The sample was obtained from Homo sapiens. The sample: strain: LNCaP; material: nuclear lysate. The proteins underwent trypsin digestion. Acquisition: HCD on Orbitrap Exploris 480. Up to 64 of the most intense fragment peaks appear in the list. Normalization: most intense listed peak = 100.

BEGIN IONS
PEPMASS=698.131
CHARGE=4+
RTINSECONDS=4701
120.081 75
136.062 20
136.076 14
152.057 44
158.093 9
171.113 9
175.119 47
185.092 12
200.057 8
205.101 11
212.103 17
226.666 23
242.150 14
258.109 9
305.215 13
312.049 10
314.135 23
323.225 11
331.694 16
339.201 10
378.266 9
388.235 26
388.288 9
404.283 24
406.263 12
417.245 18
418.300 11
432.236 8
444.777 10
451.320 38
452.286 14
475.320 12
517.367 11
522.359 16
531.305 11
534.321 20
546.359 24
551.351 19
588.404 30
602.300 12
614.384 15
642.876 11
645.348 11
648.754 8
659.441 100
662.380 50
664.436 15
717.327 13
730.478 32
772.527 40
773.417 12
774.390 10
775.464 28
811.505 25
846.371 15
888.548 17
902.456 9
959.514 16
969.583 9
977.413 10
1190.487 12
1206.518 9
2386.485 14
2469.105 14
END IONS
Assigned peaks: 175.12 y1 +R, 432.24 y3 +AW, 531.31 y4 +V, 645.35 y5 +N, 774.39 y6 +E, 902.46 y7 +Q, 406.26 b1 +[TMTpro]-T, 534.32 b2 +Q, 662.38 b3 +Q, 775.46 b4 +L, 888.55 b5 +L, 158.09 y1-NH3, 378.27 a1, 305.22 tag ion
Candidates:
1. [TMTpro]-TQQLLLATLQEAATTQENVAWR (99%)
PTMs: a TMTpro tag on the N-terminus
Formula: C116[13C]7H202N32[15N]2O39
Theoretical neutral mass: 2788.5044 Da
Intensity explained: 21%
Bond coverage: 11 of 21
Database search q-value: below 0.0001
Protein match: Ubiquinol-cytochrome-c reductase complex assembly factor 3 (UQCC3, Q6UW78)
Protein positions: 56-77